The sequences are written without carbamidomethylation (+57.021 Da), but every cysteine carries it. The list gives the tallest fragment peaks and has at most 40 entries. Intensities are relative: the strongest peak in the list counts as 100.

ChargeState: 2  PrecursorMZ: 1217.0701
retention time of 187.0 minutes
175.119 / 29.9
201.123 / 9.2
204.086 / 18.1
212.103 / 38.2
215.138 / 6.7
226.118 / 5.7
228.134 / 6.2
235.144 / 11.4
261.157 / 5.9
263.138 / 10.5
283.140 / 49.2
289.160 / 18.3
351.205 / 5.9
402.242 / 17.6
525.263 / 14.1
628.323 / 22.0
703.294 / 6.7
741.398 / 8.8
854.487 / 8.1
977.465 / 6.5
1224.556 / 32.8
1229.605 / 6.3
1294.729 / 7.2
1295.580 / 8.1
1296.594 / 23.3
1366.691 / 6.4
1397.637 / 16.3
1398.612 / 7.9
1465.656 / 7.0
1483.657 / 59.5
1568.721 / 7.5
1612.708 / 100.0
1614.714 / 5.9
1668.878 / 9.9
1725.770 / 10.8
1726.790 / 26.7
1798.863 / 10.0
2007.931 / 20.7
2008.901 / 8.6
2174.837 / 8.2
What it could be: {"VYYPNAIESTASCMEMAIIGGR": "99%"}
Formula: C104H165N27O34S3; Theoretical neutral mass: 2432.1174 Da; Matched intensity: 68%; Cleavages seen: 12 of 21; Observed mass: 2432.126 Da
Interpreted peaks:
* 175.119 = y1
* 289.160 = y3
* 402.242 = y4
* 977.465 = y9
* 1224.556 = y11
* 1295.580 = y12
* 1483.657 = y14
* 1612.708 = y15
* 1725.770 = y16
* 2007.931 = y19
* 263.138 = b2
* 1296.594 = b12
* 1465.656 = y14-H2O
* 235.144 = a2
* 212.103 = int(PN)
* 228.134 = int(IGG)
* 283.140 = int(PNA)
* 525.263 = int(PNAIE)

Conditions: The sample was prepared from Schistosoma mansoni. Protein digestion was performed with trypsin.